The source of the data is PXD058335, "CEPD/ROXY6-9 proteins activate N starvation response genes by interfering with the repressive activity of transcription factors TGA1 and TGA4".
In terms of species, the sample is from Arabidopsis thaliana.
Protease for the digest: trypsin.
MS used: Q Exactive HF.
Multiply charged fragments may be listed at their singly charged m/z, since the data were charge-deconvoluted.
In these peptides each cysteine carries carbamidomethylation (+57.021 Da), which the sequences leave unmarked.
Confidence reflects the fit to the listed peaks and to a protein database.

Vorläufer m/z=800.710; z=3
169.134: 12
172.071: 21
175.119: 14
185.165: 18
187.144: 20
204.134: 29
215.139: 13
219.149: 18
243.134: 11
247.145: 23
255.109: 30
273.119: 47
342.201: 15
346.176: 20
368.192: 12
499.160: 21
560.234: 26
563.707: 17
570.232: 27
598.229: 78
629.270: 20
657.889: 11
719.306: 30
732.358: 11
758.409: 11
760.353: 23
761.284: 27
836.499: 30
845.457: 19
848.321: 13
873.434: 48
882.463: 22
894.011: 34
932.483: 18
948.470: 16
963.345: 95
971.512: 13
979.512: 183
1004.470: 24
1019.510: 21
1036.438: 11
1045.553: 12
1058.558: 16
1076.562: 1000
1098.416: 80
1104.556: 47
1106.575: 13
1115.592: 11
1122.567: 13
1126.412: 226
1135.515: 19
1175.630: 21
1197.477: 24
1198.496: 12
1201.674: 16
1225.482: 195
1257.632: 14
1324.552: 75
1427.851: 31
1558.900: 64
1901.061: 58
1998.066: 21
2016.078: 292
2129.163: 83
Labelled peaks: 204.134 y2+, 882.463 y8+, 979.512 y9+, 1076.562 y10+, 1175.630 y11+, 499.160 b4+, 598.229 b5+, 761.284 b6+, 848.321 b7+, 963.345 b8+, 1126.412 b9+, 563.707 b9++, 1225.482 b10+, 1324.552 b11+, 1058.558 y10-H2O+, 570.232 a5+, 1098.416 a9+, 560.234 internal PPSYD
Top candidate: MDS(fo)HVYSDYVVPPSYDSLLGK (confidence 0.45) / (fo)-MDSHVYSDYVVPPSYDSLLGK (confidence 0.35)
Measured neutral mass: 2399.108 Da